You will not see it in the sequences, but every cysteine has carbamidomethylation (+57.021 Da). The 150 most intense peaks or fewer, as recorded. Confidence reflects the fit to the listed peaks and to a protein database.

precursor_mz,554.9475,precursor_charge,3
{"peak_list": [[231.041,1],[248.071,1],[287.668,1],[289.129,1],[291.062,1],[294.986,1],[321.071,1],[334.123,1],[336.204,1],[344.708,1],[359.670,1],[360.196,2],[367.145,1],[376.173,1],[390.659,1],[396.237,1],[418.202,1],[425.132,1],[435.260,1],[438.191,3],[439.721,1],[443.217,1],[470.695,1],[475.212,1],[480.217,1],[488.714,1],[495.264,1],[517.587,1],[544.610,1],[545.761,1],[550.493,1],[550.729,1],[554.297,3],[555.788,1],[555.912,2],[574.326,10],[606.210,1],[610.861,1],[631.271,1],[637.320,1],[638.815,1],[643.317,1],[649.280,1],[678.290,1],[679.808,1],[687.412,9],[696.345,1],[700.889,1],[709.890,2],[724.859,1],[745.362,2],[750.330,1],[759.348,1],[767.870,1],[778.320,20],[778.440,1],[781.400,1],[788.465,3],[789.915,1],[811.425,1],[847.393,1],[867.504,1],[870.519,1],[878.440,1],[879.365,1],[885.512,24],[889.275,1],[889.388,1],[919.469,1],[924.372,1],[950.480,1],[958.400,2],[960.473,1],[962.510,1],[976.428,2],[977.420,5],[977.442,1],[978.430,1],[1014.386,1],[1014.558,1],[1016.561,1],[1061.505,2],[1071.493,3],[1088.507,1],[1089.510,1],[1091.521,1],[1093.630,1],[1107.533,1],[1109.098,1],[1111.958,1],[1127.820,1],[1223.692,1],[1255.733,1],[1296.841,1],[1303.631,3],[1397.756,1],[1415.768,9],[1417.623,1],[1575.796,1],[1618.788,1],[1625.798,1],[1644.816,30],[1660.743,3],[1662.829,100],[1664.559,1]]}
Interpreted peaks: 360.20: y3 +NAR, 574.33: y4 +K(hib), 287.67: y4^2, 687.41: y5 +L, 788.47: y6 +T, 885.51: y7 +P, 1014.56: y8 +E, 1255.73: y10 +KL, 1415.77: y11 +C, 1575.80: y12 +C, 248.07: b2 +SC, 649.28: b5 +CKL, 778.32: b6 +E, 438.19: b7^2 +P, 976.43: b8 +T, 488.71: b8^2, 1303.63: b10 +LK(hib), 867.50: y7-H2O, 1397.76: y11-H2O, 631.27: b5-H2O, 958.40: b8-H2O, 1071.49: b9-H2O, 643.32: b10-H2O^2, 750.33: a6, 1662.83: precursor
Proposed sequence: SCCKLEPTLK(hib)NAR (strong, 90%)
Modified residues: hydroxyisobutyrylation on K10 | Theoretical neutral mass: 1661.8229 Da | Explained intensity: 69% | Bond coverage: 9 of 12 | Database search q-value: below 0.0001

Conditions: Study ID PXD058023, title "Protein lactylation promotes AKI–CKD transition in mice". The origin of the sample is Mus musculus. Experimental condition: material: kidney. Peptides were produced with trypsin as the protease. The measurements were made on timsTOF Pro. Peaks come from MaxQuant's processed lists, in which most multiply charged fragments are given as 1+.